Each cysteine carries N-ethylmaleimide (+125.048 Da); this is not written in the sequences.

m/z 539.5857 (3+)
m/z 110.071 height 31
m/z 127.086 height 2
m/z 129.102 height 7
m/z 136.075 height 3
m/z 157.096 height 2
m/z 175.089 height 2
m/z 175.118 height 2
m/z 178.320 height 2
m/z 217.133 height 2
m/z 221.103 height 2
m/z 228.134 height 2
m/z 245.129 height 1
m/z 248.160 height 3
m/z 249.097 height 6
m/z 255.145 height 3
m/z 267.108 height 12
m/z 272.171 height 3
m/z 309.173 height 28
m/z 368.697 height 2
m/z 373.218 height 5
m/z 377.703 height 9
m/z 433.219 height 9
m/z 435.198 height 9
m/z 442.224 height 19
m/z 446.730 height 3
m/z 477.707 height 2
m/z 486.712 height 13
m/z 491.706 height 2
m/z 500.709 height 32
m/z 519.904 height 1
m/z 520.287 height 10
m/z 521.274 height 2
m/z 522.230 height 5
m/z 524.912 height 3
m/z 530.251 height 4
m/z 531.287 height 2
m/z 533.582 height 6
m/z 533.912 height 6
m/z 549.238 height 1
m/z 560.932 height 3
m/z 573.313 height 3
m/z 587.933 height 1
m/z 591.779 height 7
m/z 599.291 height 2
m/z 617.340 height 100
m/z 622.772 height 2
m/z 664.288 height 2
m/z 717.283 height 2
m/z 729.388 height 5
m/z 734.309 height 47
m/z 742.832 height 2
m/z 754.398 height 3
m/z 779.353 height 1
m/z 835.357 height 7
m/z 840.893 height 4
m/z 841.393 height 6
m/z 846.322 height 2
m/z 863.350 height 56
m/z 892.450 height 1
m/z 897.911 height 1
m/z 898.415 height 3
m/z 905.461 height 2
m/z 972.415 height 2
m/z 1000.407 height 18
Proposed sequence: RYDSPDEHPFTPR
Estimated confidence: secure
Monoisotopic mass: 1615.7379 Da
Error: -1.6 ppm
Bond coverage: 9 of 12
Assigned peaks:
110.071	imm H
136.075	imm Y
175.118	y1
217.133	int PF-28
245.129	int PF
249.097	int EH-18
255.145	y2-17
267.108	int EH
272.171	y2
309.173	y5^2
368.697	y6-18^2
373.218	y3
377.703	y6^2
433.219	y7-18^2
435.198	b3
442.224	y7^2
491.706	b8-18^2
500.709	b8^2
520.287	y4
522.230	b4
533.582	prec-18^3
533.912	prec-17^3
549.238	b9^2
591.779	y10^2
617.340	y5
622.772	b10^2
664.288	b11-18^2
717.283	b6-17
734.309	b6
754.398	y6
835.357	a7
846.322	b7-17
863.350	b7
972.415	a8
1000.407	b8

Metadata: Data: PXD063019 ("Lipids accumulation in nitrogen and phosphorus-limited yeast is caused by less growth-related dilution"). Species listed for the study: Yarrowia lipolytica and Rhodotorula toruloides. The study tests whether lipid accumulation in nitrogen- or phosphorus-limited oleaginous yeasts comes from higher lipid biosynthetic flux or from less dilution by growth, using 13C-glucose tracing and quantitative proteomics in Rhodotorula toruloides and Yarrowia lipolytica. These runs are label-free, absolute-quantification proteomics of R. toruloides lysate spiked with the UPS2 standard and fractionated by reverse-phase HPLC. Recorded for this sample: strain: IFO0880; material: cells; method: label-free data-dependent acquisition, Orbitrap Fusion Lumos. Protease: trypsin. Fragmentation used: HCD.